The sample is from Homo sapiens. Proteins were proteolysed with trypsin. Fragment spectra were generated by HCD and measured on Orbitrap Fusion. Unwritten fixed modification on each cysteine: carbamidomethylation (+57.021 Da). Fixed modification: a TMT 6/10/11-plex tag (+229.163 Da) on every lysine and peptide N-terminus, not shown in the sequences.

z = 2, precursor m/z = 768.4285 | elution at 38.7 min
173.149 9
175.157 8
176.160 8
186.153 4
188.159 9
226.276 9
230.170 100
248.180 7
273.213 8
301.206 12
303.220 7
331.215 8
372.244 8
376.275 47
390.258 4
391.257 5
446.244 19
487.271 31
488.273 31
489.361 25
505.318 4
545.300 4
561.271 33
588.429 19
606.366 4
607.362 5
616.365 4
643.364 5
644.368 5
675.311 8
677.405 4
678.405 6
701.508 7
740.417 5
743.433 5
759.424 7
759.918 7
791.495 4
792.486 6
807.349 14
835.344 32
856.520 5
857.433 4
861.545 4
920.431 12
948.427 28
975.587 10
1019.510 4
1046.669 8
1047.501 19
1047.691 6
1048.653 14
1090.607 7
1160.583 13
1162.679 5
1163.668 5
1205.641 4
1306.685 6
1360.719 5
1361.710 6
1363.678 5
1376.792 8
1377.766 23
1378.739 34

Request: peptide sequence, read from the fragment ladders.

Precursor: m/z 768.4285; charge: 2+; neutral mass: 1534.842 Da.

The y-ion series, read from the C-terminus, with a start of 19.018 (water plus a proton):
y1 376.275: +357.257 = K(+229.16)
y2 489.361: +113.086 = L/I
y3 588.429: +99.068 = V
y4 701.508: +113.079 = L/I
y5 861.545: +160.037 = C(+57.02)
y6 975.587: +114.042 = N
y7 1090.607: +115.020 = D
y8 1205.641: +115.034 = D
Step from the last y ion to MH+: 330.21 = T with the terminal +229.16

b series, read from the N-terminus, beginning at a proton (1.007):
b1 331.215: +330.208 = T with the terminal +229.16
b2 446.244: +115.029 = D
b3 561.271: +115.027 = D
b4 675.311: +114.040 = N
b5 835.344: +160.033 = C(+57.02)
b6 948.427: +113.083 = L/I
b7 1047.501: +99.074 = V
b8 1160.583: +113.082 = L/I
Difference between MH+ less water and the last b ion: 357.26 = K(+229.16)

The spectrum matches TDDNCIVLK, whose calculated mass is 1534.843 Da. The mass differences alone cannot distinguish L from I.

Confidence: 99%
Peaks accounted for: 230.17 -> cleaved tag, 376.28 -> y(1), 561.27 -> b(3), 835.34 -> b(5), 948.43 -> b(6), 489.36 -> y(2), 588.43 -> y(3), 1047.50 -> b(7), 446.24 -> b(2), 807.35 -> a(5), 1160.58 -> b(8), 920.43 -> a(6), 975.59 -> y(6), 675.31 -> b(4), 331.22 -> b(1), 759.92 -> parent-NH3++, 1090.61 -> y(7), 759.42 -> parent-H2O++, 701.51 -> y(4), 303.22 -> a(1), 1205.64 -> y(8), 861.55 -> y(5)